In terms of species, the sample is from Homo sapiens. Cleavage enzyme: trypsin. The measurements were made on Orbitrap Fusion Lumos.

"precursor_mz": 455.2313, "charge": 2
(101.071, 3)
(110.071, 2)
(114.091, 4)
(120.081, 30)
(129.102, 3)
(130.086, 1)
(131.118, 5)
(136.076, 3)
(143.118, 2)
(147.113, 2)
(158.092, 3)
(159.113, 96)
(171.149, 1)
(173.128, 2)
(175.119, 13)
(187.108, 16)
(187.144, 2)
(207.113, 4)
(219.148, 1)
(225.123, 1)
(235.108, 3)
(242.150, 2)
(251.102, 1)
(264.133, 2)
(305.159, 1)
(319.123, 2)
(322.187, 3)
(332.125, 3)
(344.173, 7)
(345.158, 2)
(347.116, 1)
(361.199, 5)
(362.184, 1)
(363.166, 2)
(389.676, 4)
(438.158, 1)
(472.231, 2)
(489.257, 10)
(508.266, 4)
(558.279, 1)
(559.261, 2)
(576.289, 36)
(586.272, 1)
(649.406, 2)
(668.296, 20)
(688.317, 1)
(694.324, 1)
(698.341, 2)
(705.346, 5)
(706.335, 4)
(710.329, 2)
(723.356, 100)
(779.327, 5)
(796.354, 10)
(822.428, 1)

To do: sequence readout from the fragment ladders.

The precursor is at m/z 455.2313, its charge is 2+, and its neutral mass is 908.448 Da.

y series read C-terminus first; origin at water plus a proton (19.018):
y1 175.119: +156.101 = R
y2 361.199: +186.080 = W
y3 489.257: +128.058 = Q
y4 576.289: +87.032 = S
y5 723.356: +147.067 = F
y6 822.428: +99.072 = V
What remains between the final y ion and the whole peptide (MH+)? 87.03 = S

So the match is SVFSQWR, and its mass works out to 908.450 Da.

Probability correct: 99%
Fragment assignments: 101.071 -> Q immonium | 120.081 -> F immonium | 158.092 -> y1-NH3 | 159.113 -> a2 | 175.119 -> y1 | 187.108 -> b2 | 207.113 -> int. FS-CO | 235.108 -> int. FS | 344.173 -> y2-NH3 | 345.158 -> int. FSQ-H2O | 361.199 -> y2 | 362.184 -> y5++ | 363.166 -> int. FSQ | 472.231 -> y3-NH3 | 489.257 -> y3 | 558.279 -> y4-H2O | 559.261 -> y4-NH3 | 576.289 -> y4 | 705.346 -> y5-H2O | 706.335 -> y5-NH3 | 723.356 -> y5 | 822.428 -> y6